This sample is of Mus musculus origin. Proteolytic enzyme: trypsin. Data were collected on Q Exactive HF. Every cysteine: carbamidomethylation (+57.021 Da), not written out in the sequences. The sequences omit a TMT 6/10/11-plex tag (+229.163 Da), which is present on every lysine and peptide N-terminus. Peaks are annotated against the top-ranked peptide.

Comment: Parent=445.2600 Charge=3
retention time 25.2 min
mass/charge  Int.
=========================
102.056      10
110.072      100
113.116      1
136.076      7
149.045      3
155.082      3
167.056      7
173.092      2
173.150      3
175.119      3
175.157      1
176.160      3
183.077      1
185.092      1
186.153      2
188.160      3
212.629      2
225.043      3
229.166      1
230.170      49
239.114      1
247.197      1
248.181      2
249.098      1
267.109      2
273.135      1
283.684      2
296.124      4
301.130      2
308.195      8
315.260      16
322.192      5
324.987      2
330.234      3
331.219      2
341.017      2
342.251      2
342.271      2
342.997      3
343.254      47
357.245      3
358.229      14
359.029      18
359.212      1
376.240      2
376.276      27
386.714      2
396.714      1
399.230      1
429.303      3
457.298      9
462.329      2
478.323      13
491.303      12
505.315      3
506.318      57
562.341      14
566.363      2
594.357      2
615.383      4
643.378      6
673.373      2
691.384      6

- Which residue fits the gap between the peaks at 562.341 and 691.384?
  That is a gap of 129.043, so it matches glutamate (E) (residue mass 129.043).

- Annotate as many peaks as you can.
  110.072 is Imm-H; 506.318 is b2; 230.170 is intact tag; 343.254 is b1; 376.276 is y1; 315.260 is a1; 562.341 is y3; 478.323 is a2; 491.303 is y2; 102.056 is Imm-E; 136.076 is Imm-Y; 691.384 is y4; 643.378 is b3; 322.192 is b3(2+); 615.383 is a3; 386.714 is b4(2+); 673.373 is y4-H2O; 301.130 is int YH; 267.109 is int HE; 249.098 is int HE-H2O; 239.114 is int HE-CO; 273.135 is int YH-CO

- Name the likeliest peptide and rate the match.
  LYHEADK, probability 0.90

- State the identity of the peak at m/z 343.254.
  mz=343.254; ion=b1; description=the first residue (L), charge 1+